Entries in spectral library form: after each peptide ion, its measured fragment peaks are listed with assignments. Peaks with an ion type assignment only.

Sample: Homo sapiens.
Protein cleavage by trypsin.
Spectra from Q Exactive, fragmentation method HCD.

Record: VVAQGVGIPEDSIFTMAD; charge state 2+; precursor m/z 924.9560
171.148 = 74 "a2" / 199.143 = 216 "b2" / 205.080 = 219 "y2" / 270.179 = 78 "b3" / 327.201 = 132 "internal GVGI" / 336.120 = 73 "y3" / 342.129 = 639 "internal PED" / 356.190 = 226 "internal VAQG"
398.238 = 85 "b4" / 427.266 = 217 "a5" / 429.157 = 454 "internal PEDS" / 438.231 = 225 "b5-NH3" / 451.198 = 96 "internal FTMA" / 455.260 = 351 "b5" / 537.301 = 307 "b6-NH3" / 554.327 = 246 "b6"
566.227 = 76 "y5-H2O" / 611.353 = 117 "b7" / 706.426 = 118 "b8-H2O" / 707.405 = 97 "b8-NH3" / 724.430 = 1000 "b8" / 1107.469 = 71 "y10-H2O" / 1125.472 = 90 "y10" / 1134.573 = 206 "b12-H2O"
Assignment confidence: 99%

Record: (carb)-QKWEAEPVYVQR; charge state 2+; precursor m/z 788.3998
136.075 = 39 "immonium Y" / 144.076 = 43 "a1" / 159.091 = 62 "immonium W" / 172.071 = 272 "b1" / 175.118 = 112 "y1" / 283.140 = 125 "b2-NH3" / 286.150 = 31 "y2-NH3" / 300.165 = 37 "b2"
303.176 = 44 "y2" / 316.128 = 44 "internal WE" / 402.245 = 50 "y3" / 458.251 = 35 "a3" / 486.243 = 62 "b3" / 565.311 = 45 "y4" / 615.291 = 39 "b4" / 702.869 = 175 "y11^2"
761.427 = 1000 "y6" / 890.469 = 432 "y7" / 961.504 = 641 "y8" / 1072.541 = 51 "y9-H2O" / 1090.549 = 728 "y9" / 1276.629 = 883 "y10"
Assignment confidence: 90%

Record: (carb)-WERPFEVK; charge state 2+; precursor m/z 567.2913
84.045 = 183 "immonium E-H2O" / 84.081 = 773 "immonium K-NH3" / 101.107 = 22 "immonium K" / 102.055 = 216 "immonium E" / 112.086 = 31 "immonium R-NH3" / 120.080 = 440 "immonium F" / 129.102 = 1000 "y1-H2O" / 130.086 = 786 "y1-NH3"
147.112 = 980 "y1" / 159.091 = 343 "immonium W" / 202.096 = 91 "a1" / 228.170 = 44 "y2-H2O" / 230.091 = 28 "b1" / 246.180 = 596 "y2" / 357.212 = 42 "y3-H2O" / 374.169 = 76 "internal PFE"
515.232 = 146 "b3" / 530.271 = 83 "internal ERPF" / 558.774 = 128 "p-NH3^2" / 619.340 = 88 "y5" / 759.349 = 115 "b5" / 860.398 = 198 "a6" / 871.367 = 148 "b6-NH3" / 888.395 = 879 "b6"
904.480 = 93 "y7" / 987.472 = 153 "b7"
Assignment confidence: 90%